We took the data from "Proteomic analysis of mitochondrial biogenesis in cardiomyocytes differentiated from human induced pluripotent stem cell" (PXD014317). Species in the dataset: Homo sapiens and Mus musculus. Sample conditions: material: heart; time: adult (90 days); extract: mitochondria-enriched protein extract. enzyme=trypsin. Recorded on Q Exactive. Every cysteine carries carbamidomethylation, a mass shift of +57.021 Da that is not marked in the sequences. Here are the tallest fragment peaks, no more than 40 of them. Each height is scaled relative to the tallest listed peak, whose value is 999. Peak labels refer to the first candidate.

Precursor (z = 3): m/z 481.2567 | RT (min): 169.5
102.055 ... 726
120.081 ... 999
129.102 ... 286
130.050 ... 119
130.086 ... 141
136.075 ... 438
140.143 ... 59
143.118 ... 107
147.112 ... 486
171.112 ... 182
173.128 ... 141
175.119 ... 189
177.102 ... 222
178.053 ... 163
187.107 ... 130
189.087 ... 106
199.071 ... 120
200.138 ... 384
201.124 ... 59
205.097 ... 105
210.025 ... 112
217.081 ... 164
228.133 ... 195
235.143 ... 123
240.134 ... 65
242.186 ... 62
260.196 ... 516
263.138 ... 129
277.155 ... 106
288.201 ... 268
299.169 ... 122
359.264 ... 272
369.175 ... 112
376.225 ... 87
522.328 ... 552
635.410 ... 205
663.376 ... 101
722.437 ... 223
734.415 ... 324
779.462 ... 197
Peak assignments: 147.11: y1, 260.20: y2, 359.26: y3, 522.33: y4, 635.41: y5, 722.44: y6, 779.46: y7, 171.11: b2, 129.10: y1-H2O, 130.09: y1-NH3, 242.19: y2-H2O, 143.12: a2, 173.13: int(SL-CO), 177.10: int(GF-CO), 189.09: int(SE-CO), 199.07: int(SE-H2O), 201.12: int(SL), 205.10: int(GF), 217.08: int(SE), 235.14: int(YV-CO), 263.14: int(YV), 277.16: int(LY), 102.06: immonium E, 120.08: immonium F, 136.08: immonium Y
Candidates, best first:
1. LGFSEEGSLYVLK: 99%
Formula: C67H104N14O21
Precursor error: -1.2 ppm
Intensity explained: 73%
Cleavages seen: 8 of 12
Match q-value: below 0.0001
Stretches of unproven order: L1-G2, F3-E6